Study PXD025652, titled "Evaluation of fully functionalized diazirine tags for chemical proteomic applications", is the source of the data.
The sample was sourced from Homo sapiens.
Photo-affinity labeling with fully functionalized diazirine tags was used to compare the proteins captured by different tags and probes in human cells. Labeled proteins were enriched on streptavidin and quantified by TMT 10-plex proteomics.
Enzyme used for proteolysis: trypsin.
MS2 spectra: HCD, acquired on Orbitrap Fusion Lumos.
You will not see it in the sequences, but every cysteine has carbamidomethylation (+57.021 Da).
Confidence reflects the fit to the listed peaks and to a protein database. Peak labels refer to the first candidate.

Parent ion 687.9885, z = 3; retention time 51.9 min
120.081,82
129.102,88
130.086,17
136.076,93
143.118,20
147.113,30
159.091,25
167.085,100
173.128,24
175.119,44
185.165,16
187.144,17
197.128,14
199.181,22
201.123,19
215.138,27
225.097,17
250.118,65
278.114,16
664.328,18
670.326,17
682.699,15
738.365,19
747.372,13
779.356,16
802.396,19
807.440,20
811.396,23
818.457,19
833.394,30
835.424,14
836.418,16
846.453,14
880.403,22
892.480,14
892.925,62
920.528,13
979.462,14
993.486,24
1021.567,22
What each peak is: 136.076 = immonium Y, 159.091 = immonium W, 175.119 = y1, 250.118 = a2, 278.114 = b2, 664.328 = y5, 738.365 = y12-NH3++, 779.356 = y6, 802.396 = y13-H2O++, 811.396 = y13++, 880.403 = y7, 892.925 = y14++, 993.486 = y8
Sequences that fit: {"NYYEQWGKLTDCVVMR": "90%"}
Calculated mass: 2060.9448 Da; Cleavages seen: 7 of 15; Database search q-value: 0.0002; Protein: Heterogeneous nuclear ribonucleoproteins A2/B1 (HNRNPA2B1, P22626); Species: Homo sapiens; Observed mass: 2060.944 Da; Stretches of unproven order: N1-Y2, E4-K8, C12-M15